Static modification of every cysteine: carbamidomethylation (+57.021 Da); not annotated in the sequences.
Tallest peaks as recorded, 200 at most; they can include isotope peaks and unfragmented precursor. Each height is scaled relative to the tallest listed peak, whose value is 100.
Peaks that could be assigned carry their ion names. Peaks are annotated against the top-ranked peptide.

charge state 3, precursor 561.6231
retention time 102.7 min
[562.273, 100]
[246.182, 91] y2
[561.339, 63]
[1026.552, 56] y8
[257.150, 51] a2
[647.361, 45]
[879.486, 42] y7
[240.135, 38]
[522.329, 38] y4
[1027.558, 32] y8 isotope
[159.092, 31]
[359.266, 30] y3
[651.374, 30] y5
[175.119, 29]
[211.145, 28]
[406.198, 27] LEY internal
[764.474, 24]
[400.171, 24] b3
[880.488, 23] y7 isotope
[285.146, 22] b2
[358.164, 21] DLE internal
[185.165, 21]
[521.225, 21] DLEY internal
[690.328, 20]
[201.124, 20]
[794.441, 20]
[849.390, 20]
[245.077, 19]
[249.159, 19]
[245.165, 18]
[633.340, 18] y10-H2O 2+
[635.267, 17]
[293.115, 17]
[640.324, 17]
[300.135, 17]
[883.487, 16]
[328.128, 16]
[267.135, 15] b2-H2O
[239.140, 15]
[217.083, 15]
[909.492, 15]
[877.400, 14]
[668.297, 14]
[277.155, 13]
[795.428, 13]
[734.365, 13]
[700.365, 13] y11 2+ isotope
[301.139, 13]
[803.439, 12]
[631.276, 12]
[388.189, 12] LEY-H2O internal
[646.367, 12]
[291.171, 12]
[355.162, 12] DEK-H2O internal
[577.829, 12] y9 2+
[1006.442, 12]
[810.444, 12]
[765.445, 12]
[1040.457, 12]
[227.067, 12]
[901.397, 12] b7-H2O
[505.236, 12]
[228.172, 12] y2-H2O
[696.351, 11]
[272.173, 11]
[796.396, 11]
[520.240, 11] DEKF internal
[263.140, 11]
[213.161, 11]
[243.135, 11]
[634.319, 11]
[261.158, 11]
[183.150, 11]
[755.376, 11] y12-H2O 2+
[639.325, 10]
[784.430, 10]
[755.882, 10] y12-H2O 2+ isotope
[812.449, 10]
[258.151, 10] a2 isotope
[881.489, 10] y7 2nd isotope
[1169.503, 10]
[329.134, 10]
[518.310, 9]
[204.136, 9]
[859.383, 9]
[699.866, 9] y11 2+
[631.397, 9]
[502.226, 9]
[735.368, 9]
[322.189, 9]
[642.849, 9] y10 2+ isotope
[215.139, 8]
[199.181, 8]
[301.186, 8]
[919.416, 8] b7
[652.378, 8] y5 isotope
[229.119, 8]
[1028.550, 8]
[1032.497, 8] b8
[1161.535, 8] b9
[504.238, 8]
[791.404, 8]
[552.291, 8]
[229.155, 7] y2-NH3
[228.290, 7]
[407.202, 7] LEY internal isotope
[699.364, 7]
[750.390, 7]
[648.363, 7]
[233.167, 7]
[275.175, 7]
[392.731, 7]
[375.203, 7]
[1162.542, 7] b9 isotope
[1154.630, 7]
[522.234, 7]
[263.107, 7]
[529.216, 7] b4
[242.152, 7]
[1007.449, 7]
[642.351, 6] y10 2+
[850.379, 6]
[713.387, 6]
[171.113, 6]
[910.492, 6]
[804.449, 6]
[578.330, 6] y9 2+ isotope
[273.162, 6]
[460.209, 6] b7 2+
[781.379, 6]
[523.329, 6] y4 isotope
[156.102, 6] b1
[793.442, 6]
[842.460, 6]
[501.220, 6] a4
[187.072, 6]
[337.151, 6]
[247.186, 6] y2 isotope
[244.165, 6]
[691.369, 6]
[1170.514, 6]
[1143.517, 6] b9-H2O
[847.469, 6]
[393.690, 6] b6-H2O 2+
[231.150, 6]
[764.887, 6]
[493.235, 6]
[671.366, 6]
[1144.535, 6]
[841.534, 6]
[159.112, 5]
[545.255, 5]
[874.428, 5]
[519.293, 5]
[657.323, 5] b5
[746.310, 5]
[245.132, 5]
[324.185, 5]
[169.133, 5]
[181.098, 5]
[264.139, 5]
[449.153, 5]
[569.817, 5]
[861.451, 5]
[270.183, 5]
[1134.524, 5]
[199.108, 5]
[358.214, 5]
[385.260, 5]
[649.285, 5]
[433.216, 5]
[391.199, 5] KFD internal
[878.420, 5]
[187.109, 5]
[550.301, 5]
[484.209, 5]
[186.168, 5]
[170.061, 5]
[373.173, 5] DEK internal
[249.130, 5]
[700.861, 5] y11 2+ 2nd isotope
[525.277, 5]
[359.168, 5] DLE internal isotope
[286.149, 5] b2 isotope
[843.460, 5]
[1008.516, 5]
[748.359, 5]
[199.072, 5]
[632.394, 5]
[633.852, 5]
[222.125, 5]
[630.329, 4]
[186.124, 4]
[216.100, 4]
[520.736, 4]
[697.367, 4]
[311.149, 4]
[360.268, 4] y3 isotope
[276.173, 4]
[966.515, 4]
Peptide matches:
1) [Acetyl]-LEDEKFDLEYIVK [likely]
Observed mass: 1681.847 Da

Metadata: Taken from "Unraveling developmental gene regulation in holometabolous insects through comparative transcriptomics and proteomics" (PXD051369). Organism: Bombyx mori. Sample conditions: material: whole animal; time: pupa, day 3 post-pupation; stage: pupa. Proteolytic enzyme: trypsin. MS2 spectra: HCD, acquired on Orbitrap Exploris 480.